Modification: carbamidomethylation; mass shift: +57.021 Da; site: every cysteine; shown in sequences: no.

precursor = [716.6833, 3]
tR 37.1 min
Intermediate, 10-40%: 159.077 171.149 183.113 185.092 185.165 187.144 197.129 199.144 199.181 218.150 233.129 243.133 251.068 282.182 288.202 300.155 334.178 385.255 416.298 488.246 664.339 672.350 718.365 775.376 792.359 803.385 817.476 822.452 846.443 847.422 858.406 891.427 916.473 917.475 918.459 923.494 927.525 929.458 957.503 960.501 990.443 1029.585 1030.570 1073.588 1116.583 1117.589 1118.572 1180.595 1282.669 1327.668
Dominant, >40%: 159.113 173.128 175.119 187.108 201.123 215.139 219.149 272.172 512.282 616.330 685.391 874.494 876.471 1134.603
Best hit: SVFVDCLFEQTHPEIQAK
Confidence in the match: 0.99
Modified residues: only the fixed ones
Elemental formula: C96H146N24O30S
Calculated mass: 2147.0357 Da
Precursor neutral mass: 2147.028 Da
Annotated peaks: 218.15 (y2), 685.39 (y6), 822.45 (y7), 923.49 (y8), 1180.60 (y10), 1327.67 (y11), 664.34 (y11 2+), 858.41 (y14 2+), 187.11 (b2), 334.18 (b3), 201.12 (y2-NH3), 803.39 (b7-H2O), 159.11 (a2)

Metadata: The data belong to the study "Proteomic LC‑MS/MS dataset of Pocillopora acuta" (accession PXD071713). The sample was sourced from Pocillopora acuta. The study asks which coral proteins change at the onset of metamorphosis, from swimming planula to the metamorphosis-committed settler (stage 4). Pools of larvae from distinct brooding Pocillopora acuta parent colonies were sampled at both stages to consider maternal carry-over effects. Conditions of this sample: material: whole larvae (pool of 10); time: planula larva. Digestion of the proteins employed trypsin. Spectra were acquired by HCD fragmentation; the instrument was Q Exactive HF.